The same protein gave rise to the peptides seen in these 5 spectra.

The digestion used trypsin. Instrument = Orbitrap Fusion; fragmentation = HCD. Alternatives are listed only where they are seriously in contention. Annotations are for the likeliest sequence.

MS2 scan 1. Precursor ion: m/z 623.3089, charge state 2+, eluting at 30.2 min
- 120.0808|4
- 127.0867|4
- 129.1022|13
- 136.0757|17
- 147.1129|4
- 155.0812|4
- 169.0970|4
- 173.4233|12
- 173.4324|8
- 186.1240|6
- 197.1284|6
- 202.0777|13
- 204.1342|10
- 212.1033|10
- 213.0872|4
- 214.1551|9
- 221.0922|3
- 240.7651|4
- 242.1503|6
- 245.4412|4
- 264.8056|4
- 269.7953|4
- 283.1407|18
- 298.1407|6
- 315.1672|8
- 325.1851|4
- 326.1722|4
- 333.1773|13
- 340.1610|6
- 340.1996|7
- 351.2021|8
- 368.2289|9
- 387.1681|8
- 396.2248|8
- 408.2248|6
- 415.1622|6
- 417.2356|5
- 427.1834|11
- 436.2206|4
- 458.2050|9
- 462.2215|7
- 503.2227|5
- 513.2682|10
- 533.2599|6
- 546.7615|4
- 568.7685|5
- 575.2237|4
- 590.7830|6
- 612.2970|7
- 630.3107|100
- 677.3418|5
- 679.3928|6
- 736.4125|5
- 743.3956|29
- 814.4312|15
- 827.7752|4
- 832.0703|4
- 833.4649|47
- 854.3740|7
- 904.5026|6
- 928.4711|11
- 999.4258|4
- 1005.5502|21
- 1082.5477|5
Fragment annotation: 147.11 y1+ +K; 204.13 y2+ +G; 333.18 y3+ +E; 462.22 y4+ +E; 533.26 y5+ +A; 630.31 y6+ +P; 743.40 y7+ +L; 814.43 y8+ +A; 928.47 y9+ +N; 513.27 y10++ +P; 1082.55 y11+ +G; 221.09 b2+ +YG; 503.22 b5+ +PNA; 129.10 y1-H2O+; 186.12 y2-H2O+; 315.17 y3-H2O+; 612.30 y6-H2O+; 415.16 b4-NH3+; 127.09 int. GP-CO; 155.08 int. GP; 169.10 int. PA; 212.10 int. PN; 283.14 int. PNA; 298.14 int. PAE; 340.16 int. GPNA; 396.22 int. PNAL; 427.18 int. PAEE; 136.08 imm. Y
ID: YGPNALPAEEGK
Match confidence: 0.99

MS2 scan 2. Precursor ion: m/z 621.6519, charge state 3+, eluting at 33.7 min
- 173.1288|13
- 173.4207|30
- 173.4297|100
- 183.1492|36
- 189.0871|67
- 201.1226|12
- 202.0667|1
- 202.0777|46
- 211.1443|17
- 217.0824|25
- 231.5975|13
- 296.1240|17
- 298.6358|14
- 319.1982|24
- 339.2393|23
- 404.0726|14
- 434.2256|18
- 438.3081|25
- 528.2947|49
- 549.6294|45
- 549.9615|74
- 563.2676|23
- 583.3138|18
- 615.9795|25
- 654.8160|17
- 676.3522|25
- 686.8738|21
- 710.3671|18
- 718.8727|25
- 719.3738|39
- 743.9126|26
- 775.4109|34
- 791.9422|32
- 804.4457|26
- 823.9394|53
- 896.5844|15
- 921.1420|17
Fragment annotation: 319.20 y3+ +ATK; 434.23 y4+ +D; 563.27 y5+ +E; 676.35 y6+ +L; 804.45 y7+ +K; 654.82 y11++; 718.87 y12++ +K; 775.41 y13++ +L; 823.94 y14++ +P; 549.63 y14+++; 583.31 y15+++ +T; 217.08 b2+ +DT; 686.87 y12-CH4SO++; 791.94 y14-CH4SO++; 296.12 b3-H2O+; 189.09 a2+; 615.98 precursor-NH3+++; 339.24 int. PLK; 438.31 int. PLKV; 549.96 y14+++ isotope; 719.37 y12++ isotope
ID: DTPLKVEEM[+15.9949]KLEDATK
Match confidence: 0.99

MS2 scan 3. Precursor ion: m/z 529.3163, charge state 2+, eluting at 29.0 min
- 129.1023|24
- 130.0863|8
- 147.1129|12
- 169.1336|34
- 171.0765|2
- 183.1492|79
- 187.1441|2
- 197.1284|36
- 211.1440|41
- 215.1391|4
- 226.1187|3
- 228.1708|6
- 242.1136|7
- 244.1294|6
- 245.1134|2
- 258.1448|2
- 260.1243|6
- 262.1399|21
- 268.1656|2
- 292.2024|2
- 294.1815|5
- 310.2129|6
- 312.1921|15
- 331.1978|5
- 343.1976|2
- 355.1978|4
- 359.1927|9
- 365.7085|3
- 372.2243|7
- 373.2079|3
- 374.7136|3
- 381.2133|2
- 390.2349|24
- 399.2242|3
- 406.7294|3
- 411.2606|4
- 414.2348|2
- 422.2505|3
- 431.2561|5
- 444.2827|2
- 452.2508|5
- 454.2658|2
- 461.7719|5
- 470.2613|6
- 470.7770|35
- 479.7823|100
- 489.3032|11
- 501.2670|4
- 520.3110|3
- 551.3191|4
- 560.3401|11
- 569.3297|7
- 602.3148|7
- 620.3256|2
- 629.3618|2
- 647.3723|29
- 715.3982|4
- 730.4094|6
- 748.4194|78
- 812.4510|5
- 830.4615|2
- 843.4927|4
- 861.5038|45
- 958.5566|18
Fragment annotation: 147.11 y1+ +K; 262.14 y2+ +D; 390.23 y3+ +K; 489.30 y4+ +V; 560.34 y5+ +A; 647.37 y6+ +S; 748.42 y7+ +T; 374.71 y7++; 861.50 y8+ +L; 431.26 y8++; 958.56 y9+ +P; 479.78 y9++; 197.13 b2+ +VP; 310.21 b3+ +L; 411.26 b4+ +T; 569.33 b6+ +SA; 129.10 y1-H2O+; 130.09 y1-NH3+; 244.13 y2-H2O+; 245.11 y2-NH3+; 372.22 y3-H2O+; 373.21 y3-NH3+; 629.36 y6-H2O+; 730.41 y7-H2O+; 365.71 y7-H2O++; 843.49 y8-H2O+; 422.25 y8-H2O++; 470.78 y9-H2O++; 292.20 b3-H2O+; 551.32 b6-H2O+; 169.13 a2+; 520.31 precursor-H2O++; 183.15 int. PL-CO; 187.14 int. LT-CO; 211.14 int. PL; 215.14 int. LT; 228.17 int. VK; 242.11 int. TSA-H2O; 258.14 int. SAV; 260.12 int. TSA; 294.18 int. PLT-H2O; 312.19 int. PLT; 343.20 int. VKD; 359.19 int. TSAV; 399.22 int. PLTS; 414.23 int. AVKD; 470.26 int. PLTSA
ID: VPLTSAVKDK
Match confidence: 0.99

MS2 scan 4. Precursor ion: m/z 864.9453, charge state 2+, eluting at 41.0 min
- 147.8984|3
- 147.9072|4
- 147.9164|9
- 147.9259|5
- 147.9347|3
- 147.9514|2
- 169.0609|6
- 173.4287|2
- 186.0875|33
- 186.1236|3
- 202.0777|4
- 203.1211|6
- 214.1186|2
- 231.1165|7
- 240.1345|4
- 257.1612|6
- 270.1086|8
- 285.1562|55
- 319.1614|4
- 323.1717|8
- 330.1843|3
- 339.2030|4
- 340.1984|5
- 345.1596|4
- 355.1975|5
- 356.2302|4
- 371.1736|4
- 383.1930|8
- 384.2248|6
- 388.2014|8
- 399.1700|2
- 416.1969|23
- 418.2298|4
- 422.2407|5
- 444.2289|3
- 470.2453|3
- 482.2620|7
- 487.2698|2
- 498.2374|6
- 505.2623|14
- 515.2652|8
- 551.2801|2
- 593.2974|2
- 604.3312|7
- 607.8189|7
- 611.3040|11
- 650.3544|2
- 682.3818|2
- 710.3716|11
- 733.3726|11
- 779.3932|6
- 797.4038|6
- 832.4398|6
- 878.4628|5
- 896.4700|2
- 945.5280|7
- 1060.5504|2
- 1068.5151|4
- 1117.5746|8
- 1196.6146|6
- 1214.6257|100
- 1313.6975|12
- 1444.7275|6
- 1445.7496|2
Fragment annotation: 319.16 y3+ +GDK; 418.23 y4+ +V; 505.26 y5+ +S; 604.33 y6+ +V; 733.37 y7+ +E; 832.44 y8+ +V; 945.53 y9+ +I; 1060.55 y10+ +D; 1117.57 y11+ +G; 1214.63 y12+ +P; 607.82 y12++; 1313.70 y13+ +V; 1444.73 y14+ +M; 186.09 b2+ +AN; 285.16 b3+ +V; 416.20 b4+ +M; 515.27 b5+ +V; 1196.61 y12-H2O+; 169.06 b2-NH3+; 399.17 b4-NH3+; 498.24 b5-NH3+; 257.16 a3+; 388.20 a4+; 487.27 a5+; 186.12 int. NV-CO; 203.12 int. VM-CO; 214.12 int. NV; 231.12 int. VM; 270.11 int. PGD; 330.18 int. VMV; 345.16 int. NVM; 383.19 int. PGDI; 444.23 int. NVMV; 482.26 int. PGDIV; 611.30 int. PGDIVE
ID: ANVMVPGDIVEVSVGDK
Match confidence: 0.99

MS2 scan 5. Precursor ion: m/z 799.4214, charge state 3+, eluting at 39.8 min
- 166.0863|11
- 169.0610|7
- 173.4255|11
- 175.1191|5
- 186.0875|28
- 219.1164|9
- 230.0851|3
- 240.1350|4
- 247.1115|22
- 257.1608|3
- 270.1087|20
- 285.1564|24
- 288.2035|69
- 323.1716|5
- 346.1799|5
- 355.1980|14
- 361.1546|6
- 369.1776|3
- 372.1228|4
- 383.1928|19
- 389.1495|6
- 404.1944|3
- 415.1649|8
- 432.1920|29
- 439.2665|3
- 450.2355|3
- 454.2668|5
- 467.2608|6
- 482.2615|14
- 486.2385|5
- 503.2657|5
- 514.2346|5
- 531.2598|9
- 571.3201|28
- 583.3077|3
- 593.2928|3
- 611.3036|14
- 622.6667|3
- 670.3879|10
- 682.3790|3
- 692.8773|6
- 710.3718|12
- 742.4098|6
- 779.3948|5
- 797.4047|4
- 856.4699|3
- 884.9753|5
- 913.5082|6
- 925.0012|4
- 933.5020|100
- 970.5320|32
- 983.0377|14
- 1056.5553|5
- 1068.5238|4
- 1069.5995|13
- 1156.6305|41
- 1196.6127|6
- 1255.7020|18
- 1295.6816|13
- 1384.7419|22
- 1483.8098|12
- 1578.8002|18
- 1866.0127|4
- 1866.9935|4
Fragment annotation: 175.12 y1+ +R; 288.20 y2+ +I; 571.32 y5+ +PAD; 670.39 y6+ +V; 913.51 y8+ +DK; 970.53 y9+ +G; 1069.60 y10+ +V; 1156.63 y11+ +S; 1255.70 y12+ +V; 1384.74 y13+ +E; 692.88 y13++; 1483.81 y14+ +V; 742.41 y14++; 856.47 y16++ +DI; 884.98 y17++ +G; 1866.01 y18+ +P; 933.50 y18++; 983.04 y19++ +V; 1056.56 y20++ +M[+15.9949]; 186.09 b2+ +AN; 285.16 b3+ +V; 432.19 b4+ +M[+15.9949]; 531.26 b5+ +V; 169.06 b2-NH3+; 415.16 b4-NH3+; 467.26 b5-CH4SO+; 514.23 b5-NH3+; 257.16 a3+; 404.19 a4+; 503.27 a5+; 219.12 int. VM[+15.9949]-CO; 247.11 int. VM[+15.9949]; 270.11 int. PGD; 346.18 int. VM[+15.9949]V; 361.15 int. NVM[+15.9949]; 369.18 int. VPGD; 383.19 int. PGDI; 482.26 int. PGDIV; 611.30 int. PGDIVE
ID: ANVM[+15.9949]VPGDIVEVSVGDKVPADIR
Match confidence: 0.99

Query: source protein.
Calcium-transporting ATPase (atp2a1l, A0A1S3NFL1, Salmo salar).

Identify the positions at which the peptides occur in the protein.
YGPNALPAEEGK (36-47), ANVMVPGDIVEVSVGDK (142-158), ANVMVPGDIVEVSVGDKVPADIR (142-164), VPLTSAVKDK (532-541), DTPLKVEEMKLEDATK (565-580).

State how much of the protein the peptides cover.
Coverage: 61 of 993 residues, 6%.